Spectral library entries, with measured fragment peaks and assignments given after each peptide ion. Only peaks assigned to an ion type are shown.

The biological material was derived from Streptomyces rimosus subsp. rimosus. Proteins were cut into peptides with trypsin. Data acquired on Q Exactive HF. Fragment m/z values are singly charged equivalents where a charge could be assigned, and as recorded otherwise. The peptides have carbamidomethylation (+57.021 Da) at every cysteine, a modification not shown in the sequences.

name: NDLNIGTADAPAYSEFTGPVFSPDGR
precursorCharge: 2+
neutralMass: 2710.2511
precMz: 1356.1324
peak_mz: [1726.812, 2141.970, 1797.849, 457.205, 1912.876, 1395.656, 931.466, 343.162, 232.141, 531.254, 1032.511, 570.291, 1558.723, 444.222, 230.078, 678.323, 1179.581, 874.446, 2084.964, 1308.629, 228.135, 553.262, 1708.798, 2255.055, 711.327, 1779.839, 968.432, 782.374, 1629.774, 325.151, 542.294, 985.467, 200.140, 914.433, 610.289, 315.167, 695.310, 967.451, 728.363, 781.386]
intensity: [100, 45, 38, 24, 23, 21, 19, 19, 17, 17, 14, 14, 13, 12, 11, 11, 11, 10, 9, 8, 6, 6, 4, 3, 3, 3, 3, 3, 3, 3, 2, 2, 2, 2, 2, 2, 2, 2, 2, 2]
ion: ["y16", "y21", "y17", "b4", "y18", "y13", "y9", "b3", "y2", "y5", "y10", "b5", "y14", "y4", "b2", "y6", "y11", "y8", "y20", "y12", "int. LN", "b5-NH3", "y16-H2O", "y22", "b7-NH3", "y17-H2O", "b10-NH3", "b8-NH3", "y15", "b3-H2O", "a5", "b10", "int. LN-CO", "b9", "b6-NH3", "a3", "int. PAYSEF", "b10-H2O", "b7", "b8-H2O"]
Reliability: almost certain

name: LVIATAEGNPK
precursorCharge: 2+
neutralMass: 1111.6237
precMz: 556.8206
peak_mz: [86.097, 185.165, 213.160, 900.477, 787.394, 716.358, 244.166, 185.129, 147.113, 129.103, 615.312, 415.231, 157.134, 84.082, 173.093, 130.086, 544.269, 212.103, 84.045, 769.378, 226.155, 102.055, 326.245, 385.194, 441.737, 398.203, 358.208]
intensity: [100, 72, 50, 36, 36, 32, 16, 14, 13, 13, 12, 11, 10, 10, 7, 6, 6, 5, 5, 5, 4, 4, 4, 3, 3, 3, 3]
ion: ["immonium L/I", "a2", "b2", "y9", "y8", "y7", "y2", "int. IA", "y1", "y1-H2O", "y6", "y4", "int. IA-CO", "immonium K-NH3", "int. AT", "y1-NH3", "y5", "int. NP", "immonium E-H2O", "y8-H2O", "y2-H2O", "immonium E", "b3", "y8-H2O++", "y9-H2O++", "y4-NH3", "y3"]
Reliability: almost certain

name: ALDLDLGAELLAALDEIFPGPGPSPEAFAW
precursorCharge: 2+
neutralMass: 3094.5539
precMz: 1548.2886
peak_mz: [1212.572, 1359.649, 1058.495, 1011.541, 898.454, 1115.521, 720.342, 493.242, 1124.628, 904.423, 298.140, 1194.569, 516.250, 698.378, 309.156, 528.273, 769.420, 993.532, 641.352, 229.118, 227.103, 371.192, 300.157, 290.151, 1195.645]
intensity: [100, 19, 19, 15, 12, 11, 9, 8, 7, 6, 5, 4, 4, 4, 4, 4, 3, 3, 3, 3, 3, 2, 2, 2, 2]
ion: ["y12", "y13", "y10", "b10", "b9", "y11", "y6", "int. PGPGPS", "b11", "y8", "int. PEA", "y12-H2O", "int. PEAFA", "b7", "int. PGPG", "b5", "b8", "b10-H2O", "b6", "int. LD", "int. PE", "int. LGAE", "b3", "int. AFA", "b12"]
Reliability: almost certain

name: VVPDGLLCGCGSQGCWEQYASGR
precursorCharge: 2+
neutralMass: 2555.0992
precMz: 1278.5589
peak_mz: [2357.977, 1862.702, 1213.505, 1975.803, 1702.679, 390.211, 319.173, 383.193, 681.334, 553.273, 1485.623, 496.280, 810.379, 270.109, 1645.657, 996.457, 2340.978, 232.141, 656.310, 1341.548, 213.087, 1428.598, 1170.486, 1845.696, 2145.893, 199.144, 581.327]
intensity: [100, 80, 36, 36, 29, 25, 24, 24, 21, 21, 19, 17, 16, 16, 16, 14, 12, 11, 10, 8, 7, 6, 6, 4, 4, 4, 3]
ion: ["y21", "y16", "y10", "y17", "y15", "y4", "y3", "int. PDGL", "y6", "y5", "y13", "int. PDGLL", "y7", "int. PDG", "y14", "y8", "y21-NH3", "y2", "int. PDGLLC", "y11", "int. PD", "y12", "y21-H2O++", "y16-NH3", "y19", "b2", "b6"]
Reliability: almost certain

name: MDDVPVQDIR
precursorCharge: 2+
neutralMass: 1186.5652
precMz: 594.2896
peak_mz: [727.412, 362.103, 86.097, 288.204, 104.054, 175.120, 247.075, 101.072, 941.510, 197.129, 826.482, 169.134, 84.045, 1056.534, 531.290, 630.360, 440.215, 219.081]
intensity: [100, 56, 42, 36, 33, 22, 14, 11, 9, 8, 8, 8, 6, 5, 5, 5, 4, 4]
ion: ["y6", "b3", "immonium L/I", "y2", "immonium M", "y1", "b2", "immonium Q", "y8", "int. VP", "y7", "int. VP-CO", "immonium Q-NH3", "y9", "y4", "y5", "int. PVQD", "a2"]
Reliability: almost certain

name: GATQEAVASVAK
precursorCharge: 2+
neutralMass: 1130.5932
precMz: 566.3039
peak_mz: [129.103, 774.438, 101.072, 645.394, 230.114, 475.290, 147.113, 218.151, 212.104, 84.082, 574.353, 84.045, 129.066, 130.086, 404.251, 442.745, 102.056, 171.113, 885.461, 902.499, 201.123, 200.139, 317.219, 557.795, 340.162, 202.120]
intensity: [100, 75, 62, 51, 44, 44, 42, 38, 33, 33, 32, 27, 24, 21, 20, 13, 13, 13, 12, 11, 10, 10, 8, 8, 8, 7]
ion: ["y1-H2O", "y8", "a2", "y7", "b3", "y5", "y1", "y2", "b3-H2O", "immonium K-NH3", "y6", "immonium E-H2O", "b2", "y1-NH3", "y4", "y9-H2O++", "immonium E", "int. AV", "y9-NH3", "y9", "y2-NH3", "y2-H2O", "y3", "p-NH3++", "b4-H2O", "a3"]
Reliability: almost certain